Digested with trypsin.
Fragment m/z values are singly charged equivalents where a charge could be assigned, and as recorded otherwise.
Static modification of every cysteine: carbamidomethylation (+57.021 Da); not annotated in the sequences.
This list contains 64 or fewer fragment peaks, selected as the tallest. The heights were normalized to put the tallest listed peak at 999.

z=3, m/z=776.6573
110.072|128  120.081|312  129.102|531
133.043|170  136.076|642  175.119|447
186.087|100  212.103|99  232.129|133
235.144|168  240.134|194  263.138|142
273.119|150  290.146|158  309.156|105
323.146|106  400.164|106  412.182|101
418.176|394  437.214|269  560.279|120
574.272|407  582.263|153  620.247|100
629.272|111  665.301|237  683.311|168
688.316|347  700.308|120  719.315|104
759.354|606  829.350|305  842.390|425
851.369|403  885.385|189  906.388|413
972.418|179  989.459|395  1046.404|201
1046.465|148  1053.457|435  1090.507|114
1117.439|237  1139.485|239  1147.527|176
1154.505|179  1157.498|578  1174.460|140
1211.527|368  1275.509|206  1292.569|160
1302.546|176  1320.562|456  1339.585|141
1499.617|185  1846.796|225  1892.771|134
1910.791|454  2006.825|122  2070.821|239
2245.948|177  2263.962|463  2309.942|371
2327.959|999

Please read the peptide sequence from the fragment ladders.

The neutral mass is 2326.950 Da for the 3+ precursor at m/z 776.6573.

From a start of water plus a proton (19.018), the y ions read from the C-terminal end:
y1 175.119: +156.101 = R
y2 290.146: +115.027 = D
y3 437.214: +147.068 = F
y4 574.272: +137.058 = H
y5 688.316: +114.044 = N
y6 759.354: +71.038 = A
y7 906.388: +147.034 = M(+15.99)
y8 1053.457: +147.069 = F
y9 1154.505: +101.048 = T
y10 1211.527: +57.022 = G
y 1339.585: +128.058 = a mass that would fit Q, or A + G
y 1499.617: +160.032 = C(+57.02)
y 1910.791: +411.174 = a stretch that the mass alone does not identify
y 2070.821: +160.030 = C(+57.02)
MH+ - last y ion: 257.14 = a mass that would fit A + W, or E + K, or R + T

b series (read from the N-terminus; start 1.007, a proton):
b 418.176: +417.169 = a stretch that the mass alone does not identify
b 629.272: +211.096 = a mass that would fit N + P
b 700.308: +71.036 = A
b 829.350: +129.042 = E
b 1046.404: +217.054 = a mass that would fit C(+57.02) + G
b 1117.439: +71.035 = A
b 1174.460: +57.021 = G
b 1275.509: +101.049 = T

From b 1046.404, y 1339.585 and the neutral mass: 57.02 = G

Together the steps give [257.14]C[211.096]AECGAGTFM(ox)ANHFDR, with each open stretch written as its mass.

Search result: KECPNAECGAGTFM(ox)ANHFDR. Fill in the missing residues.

257.14: KE, 257.138 by calculation
211.096: PN, 211.096 by calculation
The peptide's calculated mass is 2326.952 Da.

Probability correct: 0.99
Annotated peaks:
- y_1, 175.119
- y_2, 290.146
- y_3, 437.214
- y_4, 574.272
- y_5, 688.316
- y_6, 759.354
- y_7, 906.388
- y_8, 1053.457
- y_9, 1154.505
- y_10, 1211.527
- y_12, 1339.585
- y_13, 1499.617
- y_17, 1910.791
- y_18, 2070.821
- b_3, 418.176
- b_5, 629.272
- b_6, 700.308
- b_7, 829.350
- b_9, 1046.404
- b_10, 1117.439
- b_11, 1174.460
- b_12, 1275.509
- y_2-NH3, 273.119
- y_7-CH4SO, 842.390
- y_8-CH4SO, 989.459
- y_9-CH4SO, 1090.507
- y_10-CH4SO, 1147.527
- y_17-CH4SO, 1846.796
- y_17-H2O, 1892.771
- y_18-CH4SO, 2006.825
- b_2-H2O, 240.134
- b_3-H2O, 400.164
- p, 2327.959
- NA internal, 186.087
- PN internal, 212.103
- ANH internal, 323.146
- PNAE internal, 412.182
- imm. H, 110.072
- imm. F, 120.081
- imm. C(cam), 133.043